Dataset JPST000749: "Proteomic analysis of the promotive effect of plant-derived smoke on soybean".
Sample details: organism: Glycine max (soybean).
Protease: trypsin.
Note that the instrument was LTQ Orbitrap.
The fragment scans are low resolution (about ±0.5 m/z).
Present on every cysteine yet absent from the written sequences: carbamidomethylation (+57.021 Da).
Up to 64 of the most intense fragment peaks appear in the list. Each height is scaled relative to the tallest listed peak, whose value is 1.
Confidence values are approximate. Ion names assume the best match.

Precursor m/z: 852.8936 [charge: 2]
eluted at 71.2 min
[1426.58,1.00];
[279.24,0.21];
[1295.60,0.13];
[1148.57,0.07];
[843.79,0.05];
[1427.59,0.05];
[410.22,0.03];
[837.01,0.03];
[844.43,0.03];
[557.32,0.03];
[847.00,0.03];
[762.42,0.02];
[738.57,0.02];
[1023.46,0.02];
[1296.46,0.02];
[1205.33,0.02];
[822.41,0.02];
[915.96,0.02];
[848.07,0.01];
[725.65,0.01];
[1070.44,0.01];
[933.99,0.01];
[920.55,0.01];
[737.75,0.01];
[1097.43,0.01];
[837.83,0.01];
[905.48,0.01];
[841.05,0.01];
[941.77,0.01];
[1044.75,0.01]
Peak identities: y(2) = 279.24, y(3) = 410.22, y(4) = 557.32, b(7) = 920.55, b(9) = 1148.57, b(10) = 1295.60, b(11) = 1426.58, b(12)++ = 762.42, parent-H2O++ = 843.79, b(10) iso1 = 1296.46, b(11) iso1 = 1427.59
Leading candidate: LFMLDYHDIFMPY 90%
Explained intensity: 84% | Bond coverage: 5 of 12 | Neutral mass: 1703.773 Da